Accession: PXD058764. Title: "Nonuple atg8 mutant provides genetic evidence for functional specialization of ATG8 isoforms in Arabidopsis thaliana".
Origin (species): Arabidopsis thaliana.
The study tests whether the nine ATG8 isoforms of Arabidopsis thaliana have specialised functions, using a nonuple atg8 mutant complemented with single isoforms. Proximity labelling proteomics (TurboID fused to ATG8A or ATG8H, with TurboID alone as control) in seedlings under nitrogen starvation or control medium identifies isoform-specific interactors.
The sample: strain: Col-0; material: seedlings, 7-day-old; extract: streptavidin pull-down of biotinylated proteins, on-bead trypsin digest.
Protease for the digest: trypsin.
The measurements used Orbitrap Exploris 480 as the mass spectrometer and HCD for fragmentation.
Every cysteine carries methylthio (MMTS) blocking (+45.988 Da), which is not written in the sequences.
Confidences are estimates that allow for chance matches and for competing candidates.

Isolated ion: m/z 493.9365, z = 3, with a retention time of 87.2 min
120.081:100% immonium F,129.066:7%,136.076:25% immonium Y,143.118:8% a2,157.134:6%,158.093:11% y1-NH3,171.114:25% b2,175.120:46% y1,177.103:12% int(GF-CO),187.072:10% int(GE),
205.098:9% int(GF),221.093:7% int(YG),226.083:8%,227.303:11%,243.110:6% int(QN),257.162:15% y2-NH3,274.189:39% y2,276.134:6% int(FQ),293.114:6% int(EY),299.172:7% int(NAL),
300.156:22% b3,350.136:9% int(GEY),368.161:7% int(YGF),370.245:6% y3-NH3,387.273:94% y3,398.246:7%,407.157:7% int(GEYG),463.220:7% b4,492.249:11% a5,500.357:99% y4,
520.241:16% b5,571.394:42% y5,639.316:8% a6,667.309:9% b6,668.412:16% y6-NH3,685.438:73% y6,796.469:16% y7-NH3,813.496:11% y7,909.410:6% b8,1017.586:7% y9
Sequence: LGEYGFQNALIVR
How sure: 0.99
PTMs: none
Formula: C68H106N18O19
Intensity explained: 95%
Bonds covered: 11 of 12
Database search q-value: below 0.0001
Source protein: Albumin (ALB, P02769)
Protein's organism: Bos taurus
Precursor neutral mass: 1478.788 Da